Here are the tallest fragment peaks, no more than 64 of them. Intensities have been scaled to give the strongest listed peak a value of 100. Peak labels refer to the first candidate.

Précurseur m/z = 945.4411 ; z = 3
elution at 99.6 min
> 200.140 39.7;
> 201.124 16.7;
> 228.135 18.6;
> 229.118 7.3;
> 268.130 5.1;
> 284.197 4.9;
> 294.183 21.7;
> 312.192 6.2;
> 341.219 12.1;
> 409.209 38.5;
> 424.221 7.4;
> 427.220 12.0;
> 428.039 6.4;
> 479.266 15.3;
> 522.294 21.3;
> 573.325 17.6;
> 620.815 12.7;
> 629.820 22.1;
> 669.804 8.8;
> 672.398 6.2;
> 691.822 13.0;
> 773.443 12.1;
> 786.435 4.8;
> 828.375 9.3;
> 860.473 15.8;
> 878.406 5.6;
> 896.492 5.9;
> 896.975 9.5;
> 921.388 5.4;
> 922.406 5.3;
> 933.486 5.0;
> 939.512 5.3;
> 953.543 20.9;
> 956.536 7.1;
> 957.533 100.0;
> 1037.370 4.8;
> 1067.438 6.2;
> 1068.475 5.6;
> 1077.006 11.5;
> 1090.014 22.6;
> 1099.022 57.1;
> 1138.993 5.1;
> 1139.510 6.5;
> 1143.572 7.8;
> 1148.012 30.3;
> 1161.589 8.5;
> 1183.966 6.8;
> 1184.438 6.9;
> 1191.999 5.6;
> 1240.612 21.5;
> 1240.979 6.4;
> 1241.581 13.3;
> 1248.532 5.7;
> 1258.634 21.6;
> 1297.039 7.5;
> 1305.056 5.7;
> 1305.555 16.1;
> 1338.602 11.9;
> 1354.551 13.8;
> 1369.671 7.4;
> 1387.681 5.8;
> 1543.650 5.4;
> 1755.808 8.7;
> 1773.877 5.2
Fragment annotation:
1338.60,y11
669.80,y11^2+
1148.01,y21^2+
229.12,b2 +DL
427.22,b4 +PT
786.44,y7-98
1143.57,y10-98
1240.61,y11-98
620.82,y11-98^2+
1369.67,y12-98
1755.81,y16-98
878.41,y16-98^2+
1099.02,y21-98^2+
409.21,b4-18
522.29,b5-18
201.12,a2
294.18,int LPT-18
312.19,int LPT
Candidate peptides:
1) DLPTIPGVTSPSSDEPPMEASQS(+79.97)HLR(+6.02) - 45%
2) DLPTIPGVTSPSSDEPPMEAS(+79.97)QSHLR(+6.02) - 30%
3) DLPTIPGVTSPS(+79.97)SDEPPMEASQSHLR(+6.02) - 5%
4) another sequence or form - 20%
The peaks do not settle the modification site.
Organism: Homo sapiens

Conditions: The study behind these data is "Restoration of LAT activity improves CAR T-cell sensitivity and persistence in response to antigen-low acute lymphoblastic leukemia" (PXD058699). Taxonomy: Homo sapiens. Recorded for this sample: strain: Jurkat (CD22BBz CAR clone) co-incubated with NALM6; material: cells; time: 15 min co-incubation; extract: phosphopeptides (TiO2 and Fe-NTA enrichment); fraction: high pH fraction 11. enzyme=trypsin. Acquisition: HCD on Q Exactive HF-X.